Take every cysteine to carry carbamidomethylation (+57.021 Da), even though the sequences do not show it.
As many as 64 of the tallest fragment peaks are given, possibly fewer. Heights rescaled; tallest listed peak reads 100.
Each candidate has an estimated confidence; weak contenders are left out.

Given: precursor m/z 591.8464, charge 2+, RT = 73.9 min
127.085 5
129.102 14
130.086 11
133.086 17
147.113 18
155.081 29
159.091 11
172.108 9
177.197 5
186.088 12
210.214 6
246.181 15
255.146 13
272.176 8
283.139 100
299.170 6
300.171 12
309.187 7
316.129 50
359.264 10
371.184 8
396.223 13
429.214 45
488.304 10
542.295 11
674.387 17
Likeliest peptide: PGQLIWEIVK
Assignment confidence: 0.99
PTMs: none; Chemical formula: C57H91N13O14; Monoisotopic mass: 1181.6808 Da; Explained intensity: 89%; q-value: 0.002; Termini: one end was not made by the enzyme
Assigned peaks: {"127.085": "a2", "129.102": "y1-H2O", "130.086": "y1-NH3", "147.113": "y1", "155.081": "b2", "159.091": "W immonium", "186.088": "internal-GQ", "246.181": "y2", "255.146": "a3", "272.176": "internal-IW-CO", "283.139": "b3", "299.170": "internal-GQL", "300.171": "internal-IW", "316.129": "internal-WE", "359.264": "y3", "396.223": "b4", "429.214": "internal-IWE", "488.304": "y4", "542.295": "internal-LIWE", "674.387": "y5"}

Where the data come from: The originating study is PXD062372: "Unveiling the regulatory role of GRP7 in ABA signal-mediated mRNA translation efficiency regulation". The sample originates from Arabidopsis thaliana. The digestion used trypsin. Fragmented using HCD.